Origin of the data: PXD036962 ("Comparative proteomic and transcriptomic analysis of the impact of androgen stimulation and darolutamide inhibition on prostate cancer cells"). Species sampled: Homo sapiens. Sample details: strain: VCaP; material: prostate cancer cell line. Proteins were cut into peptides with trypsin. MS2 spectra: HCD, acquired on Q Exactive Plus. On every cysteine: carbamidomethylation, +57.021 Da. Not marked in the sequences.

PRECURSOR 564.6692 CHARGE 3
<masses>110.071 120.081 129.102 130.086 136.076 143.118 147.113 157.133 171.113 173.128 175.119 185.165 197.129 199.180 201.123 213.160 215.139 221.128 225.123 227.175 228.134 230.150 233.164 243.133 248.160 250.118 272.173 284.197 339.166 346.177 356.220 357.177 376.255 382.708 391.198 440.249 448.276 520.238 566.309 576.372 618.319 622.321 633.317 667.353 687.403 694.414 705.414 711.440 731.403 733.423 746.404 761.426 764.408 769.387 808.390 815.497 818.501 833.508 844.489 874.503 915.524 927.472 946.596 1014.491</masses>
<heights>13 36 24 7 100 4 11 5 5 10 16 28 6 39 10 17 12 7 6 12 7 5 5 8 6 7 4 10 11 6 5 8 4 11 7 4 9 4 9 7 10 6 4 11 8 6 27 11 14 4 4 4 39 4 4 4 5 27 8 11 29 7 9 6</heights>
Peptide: KLIELNYLGTVSLTK
Reliability: probable
Calculated mass: 1690.9869 Da; Precursor mass error: -0.7 ppm; Bond coverage: 6 of 14; Taxon: Homo sapiens; Measured neutral mass: 1690.986 Da; Order not fixed by the main ion series: K1-N6, G9-V11, S12-L13
Ion assignments:
y1 +K: 147.113
y2 +T: 248.160
y4 +SL: 448.276
y7 +GTV: 705.414
y8 +L: 818.501
b6: 711.440
b6^2: 356.220
b7 +Y: 874.503
y1-H2O: 129.102
y1-NH3: 130.086
y2-H2O: 230.150
y7-H2O: 687.403
b6-NH3: 694.414
int ELN-H2O: 339.166
int ELN: 357.177
int LNY: 391.198
int ELNY: 520.238
imm Y: 136.076
Likely co-fragmented peptide: LVALLNTLDR (2+, m/z 564.34): y1 175.119, b2 213.160, b3 284.197, y5 618.319, y6 731.403, y7 844.489, y8 915.524